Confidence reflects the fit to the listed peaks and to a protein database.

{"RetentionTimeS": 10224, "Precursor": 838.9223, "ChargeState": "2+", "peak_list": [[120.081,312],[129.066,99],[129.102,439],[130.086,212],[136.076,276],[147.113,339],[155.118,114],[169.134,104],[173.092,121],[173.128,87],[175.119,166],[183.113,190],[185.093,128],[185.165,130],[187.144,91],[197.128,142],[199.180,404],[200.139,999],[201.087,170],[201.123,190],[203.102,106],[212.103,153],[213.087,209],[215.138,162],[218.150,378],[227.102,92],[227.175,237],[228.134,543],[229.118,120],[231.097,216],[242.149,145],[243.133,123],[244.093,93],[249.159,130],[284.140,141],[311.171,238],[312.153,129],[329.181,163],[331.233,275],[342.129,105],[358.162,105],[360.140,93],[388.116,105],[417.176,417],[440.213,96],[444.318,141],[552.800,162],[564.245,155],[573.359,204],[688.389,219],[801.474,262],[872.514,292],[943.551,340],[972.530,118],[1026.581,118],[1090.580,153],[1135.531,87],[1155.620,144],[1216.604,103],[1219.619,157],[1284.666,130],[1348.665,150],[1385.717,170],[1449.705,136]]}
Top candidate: NLTEEM(+15.99)AALDEIIAK, 99%
PTMs: oxidation on M6
Formula: C71H121N17O27S
Calculated mass: 1675.8339 Da
Cleavages seen: 13 of 14
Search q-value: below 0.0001
Order not shown by the fragments: N1-L2
Ions assigned:
  129.102 y1-H2O
  130.086 y1-NH3
  147.113 y1
  187.144 LT-CO internal
  197.128 LT-H2O internal
  199.180 II-CO internal
  200.139 a2
  201.123 y2-NH3
  203.102 TE-CO internal
  213.087 TE-H2O internal
  215.138 LT internal
  218.150 y2
  227.175 II internal
  228.134 b2
  229.118 LD internal
  231.097 TE internal
  243.133 EI internal
  311.171 b3-H2O
  312.153 b3-NH3
  329.181 b3
  331.233 y3
  342.129 TEE-H2O internal
  358.162 LDE internal
  360.140 TEE internal
  440.213 b4-H2O
  444.318 y4
  573.359 y5
  688.389 y6
  801.474 y7
  872.514 y8
  943.551 y9
  1026.581 y10-CH4SO
  1090.580 y10
  1155.620 y11-CH4SO
  1219.619 y11
  1284.666 y12-CH4SO
  1348.665 y12
  1385.717 y13-CH4SO
  1449.705 y13

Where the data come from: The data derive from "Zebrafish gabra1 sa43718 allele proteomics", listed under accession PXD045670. Sample from Danio rerio. Conditions of this sample: material: whole brain homogenate. Peptides were generated by digestion with trypsin. Instrument used: Q Exactive.